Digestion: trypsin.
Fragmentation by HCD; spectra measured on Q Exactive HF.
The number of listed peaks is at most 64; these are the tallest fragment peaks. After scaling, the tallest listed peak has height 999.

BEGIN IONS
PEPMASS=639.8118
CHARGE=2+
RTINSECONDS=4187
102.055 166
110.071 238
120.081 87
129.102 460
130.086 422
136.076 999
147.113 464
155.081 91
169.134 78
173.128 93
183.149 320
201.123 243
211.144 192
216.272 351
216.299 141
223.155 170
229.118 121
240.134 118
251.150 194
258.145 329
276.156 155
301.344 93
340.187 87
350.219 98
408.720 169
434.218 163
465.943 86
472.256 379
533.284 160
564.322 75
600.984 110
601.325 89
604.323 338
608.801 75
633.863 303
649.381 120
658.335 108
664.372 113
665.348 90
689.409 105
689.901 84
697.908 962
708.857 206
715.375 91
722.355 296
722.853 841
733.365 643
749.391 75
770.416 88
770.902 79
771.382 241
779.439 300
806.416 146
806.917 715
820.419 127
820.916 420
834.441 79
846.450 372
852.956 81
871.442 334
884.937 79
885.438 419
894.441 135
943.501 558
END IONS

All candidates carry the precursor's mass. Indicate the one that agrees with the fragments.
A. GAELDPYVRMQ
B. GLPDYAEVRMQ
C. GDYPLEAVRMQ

(C)
Looking at matched b and y ions, we get 2 for A, 3 for B and 7 for C.

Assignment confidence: 99%
Assigned peaks: {"434.218": "y_3", "533.284": "y_4", "604.323": "y_5", "733.365": "y_6", "846.450": "y_7", "943.501": "y_8", "472.256": "y_8^2", "340.187": "int. PLE", "102.055": "Imm-E", "136.076": "Imm-Y"}